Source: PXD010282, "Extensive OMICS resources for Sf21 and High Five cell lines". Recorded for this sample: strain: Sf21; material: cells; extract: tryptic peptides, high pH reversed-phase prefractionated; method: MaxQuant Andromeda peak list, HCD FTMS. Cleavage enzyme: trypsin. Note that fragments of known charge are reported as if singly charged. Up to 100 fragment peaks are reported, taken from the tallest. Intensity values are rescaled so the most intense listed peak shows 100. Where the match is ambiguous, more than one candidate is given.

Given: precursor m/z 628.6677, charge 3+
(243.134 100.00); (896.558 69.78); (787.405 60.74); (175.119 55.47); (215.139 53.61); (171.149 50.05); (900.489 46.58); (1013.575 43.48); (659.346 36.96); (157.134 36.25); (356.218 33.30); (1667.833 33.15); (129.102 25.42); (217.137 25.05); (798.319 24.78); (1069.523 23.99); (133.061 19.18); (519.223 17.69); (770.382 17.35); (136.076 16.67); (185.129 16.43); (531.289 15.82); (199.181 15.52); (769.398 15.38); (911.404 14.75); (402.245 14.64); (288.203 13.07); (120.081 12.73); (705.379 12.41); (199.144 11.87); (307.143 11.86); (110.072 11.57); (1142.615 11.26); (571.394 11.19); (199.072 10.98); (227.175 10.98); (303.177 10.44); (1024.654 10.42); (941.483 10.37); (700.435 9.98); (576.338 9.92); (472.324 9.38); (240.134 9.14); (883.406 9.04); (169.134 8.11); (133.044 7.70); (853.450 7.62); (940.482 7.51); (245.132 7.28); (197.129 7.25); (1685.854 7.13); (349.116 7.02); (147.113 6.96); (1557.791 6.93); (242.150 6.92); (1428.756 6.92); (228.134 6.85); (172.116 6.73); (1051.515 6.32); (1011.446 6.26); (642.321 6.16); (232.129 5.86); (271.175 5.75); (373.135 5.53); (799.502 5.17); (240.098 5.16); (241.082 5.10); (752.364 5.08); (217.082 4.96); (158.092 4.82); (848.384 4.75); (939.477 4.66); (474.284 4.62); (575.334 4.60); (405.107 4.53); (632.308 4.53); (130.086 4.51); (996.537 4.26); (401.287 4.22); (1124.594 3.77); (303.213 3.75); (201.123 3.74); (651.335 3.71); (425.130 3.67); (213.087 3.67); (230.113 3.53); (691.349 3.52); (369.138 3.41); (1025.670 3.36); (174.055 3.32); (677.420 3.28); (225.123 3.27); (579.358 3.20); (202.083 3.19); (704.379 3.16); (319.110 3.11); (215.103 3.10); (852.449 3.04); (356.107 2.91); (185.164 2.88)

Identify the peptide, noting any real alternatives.
VVQEDC[Carbamidomethyl]EKPVEVALIR [0.99]

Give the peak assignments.
y1 = 175.119; y2 = 288.203; y3 = 401.287; y4 = 472.324; y5 = 571.394; y6 = 700.435; y7 = 799.502; y8 = 896.558; y9 = 1024.654; y12 = 1428.756; y13 = 1557.791; y14 = 1685.854; b2 = 199.144; y1-NH3 = 158.092; y2-NH3 = 271.175; y14-H2O = 1667.833; a2 = 171.149; int. QED = 373.135; int. EDC[Carbamidomethyl] = 405.107; imm(C(cam)) = 133.044

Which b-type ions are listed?
b2.